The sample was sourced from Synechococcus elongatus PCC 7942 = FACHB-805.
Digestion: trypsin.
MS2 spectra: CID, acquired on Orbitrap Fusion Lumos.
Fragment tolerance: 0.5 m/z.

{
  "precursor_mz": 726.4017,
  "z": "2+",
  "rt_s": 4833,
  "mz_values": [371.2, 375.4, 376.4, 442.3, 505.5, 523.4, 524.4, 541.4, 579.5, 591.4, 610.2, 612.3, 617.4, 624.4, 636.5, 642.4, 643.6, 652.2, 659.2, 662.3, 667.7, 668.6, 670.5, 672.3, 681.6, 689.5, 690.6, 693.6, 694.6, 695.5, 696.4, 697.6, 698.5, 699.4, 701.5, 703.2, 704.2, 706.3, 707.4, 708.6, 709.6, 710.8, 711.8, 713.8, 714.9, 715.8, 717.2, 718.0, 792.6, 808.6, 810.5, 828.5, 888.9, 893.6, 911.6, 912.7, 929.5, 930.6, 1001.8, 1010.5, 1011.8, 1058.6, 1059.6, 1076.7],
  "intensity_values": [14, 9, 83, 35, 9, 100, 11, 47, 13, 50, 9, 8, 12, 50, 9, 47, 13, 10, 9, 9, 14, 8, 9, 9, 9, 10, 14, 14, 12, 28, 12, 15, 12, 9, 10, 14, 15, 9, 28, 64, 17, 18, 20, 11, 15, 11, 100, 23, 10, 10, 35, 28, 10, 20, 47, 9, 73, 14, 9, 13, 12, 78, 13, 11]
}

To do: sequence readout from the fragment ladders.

The precursor at m/z 726.4017 with charge 2+ has a neutral mass of 1450.789 Da.

y series, C-terminal end first, starting from the mass of water plus a proton (19.018):
y1 376.4: +357.4 = K(+229.16)
y2 523.4: +147.0 = F
y3 624.4: +101.0 = T
y4 695.5: +71.1 = A
y5 810.5: +115.0 = D
y6 911.6: +101.1 = T
y7 1010.5: +98.9 = V
Step from the final y ion to the whole peptide (MH+): 441.3 = an unresolved gap

The b ions, taken from the N-terminus, build up from a proton (1.007):
b? 371.2: +370.2 = an unresolved gap
b? 442.3: +71.1 = A
b? 541.4: +99.1 = V
b? 642.4: +101.0 = T
b? 828.5: +186.1 = a gap that fits W, or A + D, or E + G, or S + V (order open)
b? 929.5: +101.0 = T
b? 1076.7: +147.2 = F
Interval from the last b ion to the full peptide (MH+ less H2O): 357.1 = K(+229.16)

These singly charged ions give only part of the sequence: [370.2]AVTDATFK[TMT6plex].

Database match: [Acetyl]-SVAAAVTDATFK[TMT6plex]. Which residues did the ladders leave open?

370.2 = [Acetyl]-SVAA (calculated 370.185)
Its calculated mass is 1450.787 Da, and the precursor gives 1450.789.

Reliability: 99%
Assigned peaks: 376.4 is y1, 523.4 is y2, 624.4 is y3, 695.5 is y4, 810.5 is y5, 911.6 is y6, 1010.5 is y7, 371.2 is b4, 442.3 is b5, 541.4 is b6, 642.4 is b7, 828.5 is b9, 929.5 is b10, 1076.7 is b11, 893.6 is y6-18, 1058.6 is b11-18, 717.2 is prec-18^2, 524.4 is y2 isotope, 643.6 is b7 isotope, 696.4 is y4 isotope, 912.7 is y6 isotope, 930.6 is b10 isotope, 1059.6 is b11-18 isotope